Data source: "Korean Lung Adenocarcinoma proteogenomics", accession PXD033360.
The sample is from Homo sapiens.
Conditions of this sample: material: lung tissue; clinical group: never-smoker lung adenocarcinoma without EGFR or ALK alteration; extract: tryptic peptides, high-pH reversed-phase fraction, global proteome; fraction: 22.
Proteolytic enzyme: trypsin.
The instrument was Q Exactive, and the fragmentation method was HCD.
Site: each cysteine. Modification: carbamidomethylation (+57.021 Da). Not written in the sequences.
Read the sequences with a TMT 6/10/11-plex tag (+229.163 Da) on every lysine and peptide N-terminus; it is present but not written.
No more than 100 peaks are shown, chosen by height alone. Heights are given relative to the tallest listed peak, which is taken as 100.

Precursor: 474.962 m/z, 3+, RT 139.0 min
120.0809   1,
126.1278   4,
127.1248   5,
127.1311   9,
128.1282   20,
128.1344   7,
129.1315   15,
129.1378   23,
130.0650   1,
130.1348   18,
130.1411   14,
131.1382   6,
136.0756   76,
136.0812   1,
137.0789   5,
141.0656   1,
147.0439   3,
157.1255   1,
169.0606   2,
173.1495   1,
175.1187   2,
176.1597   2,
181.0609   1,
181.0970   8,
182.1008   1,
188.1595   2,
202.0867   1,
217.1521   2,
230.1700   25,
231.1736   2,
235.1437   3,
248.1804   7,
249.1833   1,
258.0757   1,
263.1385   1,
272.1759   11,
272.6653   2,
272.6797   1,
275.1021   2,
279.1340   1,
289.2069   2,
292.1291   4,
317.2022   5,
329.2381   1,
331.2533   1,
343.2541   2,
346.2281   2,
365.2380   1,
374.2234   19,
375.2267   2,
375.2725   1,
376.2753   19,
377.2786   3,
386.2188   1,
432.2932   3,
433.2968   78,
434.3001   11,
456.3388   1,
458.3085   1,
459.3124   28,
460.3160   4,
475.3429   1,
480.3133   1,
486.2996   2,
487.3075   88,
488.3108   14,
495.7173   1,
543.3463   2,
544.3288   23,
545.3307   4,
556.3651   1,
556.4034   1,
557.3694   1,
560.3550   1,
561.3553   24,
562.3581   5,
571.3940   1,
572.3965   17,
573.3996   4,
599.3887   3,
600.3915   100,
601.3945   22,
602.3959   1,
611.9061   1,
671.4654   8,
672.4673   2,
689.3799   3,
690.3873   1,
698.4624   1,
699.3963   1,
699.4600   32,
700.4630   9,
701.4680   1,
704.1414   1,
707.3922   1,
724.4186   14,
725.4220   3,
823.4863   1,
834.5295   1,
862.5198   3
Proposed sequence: SGLLVYQGK
Confidence in the match: 99%
Lower-ranked matches: n/a
Modifications: only the fixed ones
Molecular formula: C60[13C]8H113N13[15N]2O17
From protein: NADH-cytochrome b5 reductase 3 (CYB5R3, P00387)
Position in protein: 146-154
Residues whose order the peaks leave open: none
Identified fragments:
126.1278 → tag reporter
127.1248 → tag reporter
127.1311 → tag reporter
128.1282 → tag reporter
128.1344 → tag reporter
129.1315 → tag reporter
129.1378 → tag reporter
130.1348 → tag reporter
130.1411 → tag reporter
131.1382 → tag reporter
136.0756 → imm(Y)
137.0789 → imm(Y) isotope
217.1521 → y2^2+
230.1700 → whole tag
231.1736 → whole tag isotope
235.1437 → internal VY-28
263.1385 → internal VY
272.6653 → y3-17^2+
289.2069 → a1
292.1291 → internal YQ
317.2022 → b1
346.2281 → a2
374.2234 → b2
375.2267 → b2 isotope
376.2753 → y1
377.2786 → y1 isotope
433.2968 → y2
434.3001 → y2 isotope
459.3124 → a3
460.3160 → a3 isotope
487.3075 → b3
488.3108 → b3 isotope
543.3463 → y3-18
544.3288 → y3-17
545.3307 → y3-17 isotope
561.3553 → y3
562.3581 → y3 isotope
572.3965 → a4
573.3996 → a4 isotope
600.3915 → b4
601.3945 → b4 isotope
602.3959 → b4 2nd isotope
671.4654 → a5
672.4673 → a5 isotope
699.4600 → b5
700.4630 → b5 isotope
701.4680 → b5 2nd isotope
707.3922 → y4-17
724.4186 → y4
725.4220 → y4 isotope
823.4863 → y5
834.5295 → a6
862.5198 → b6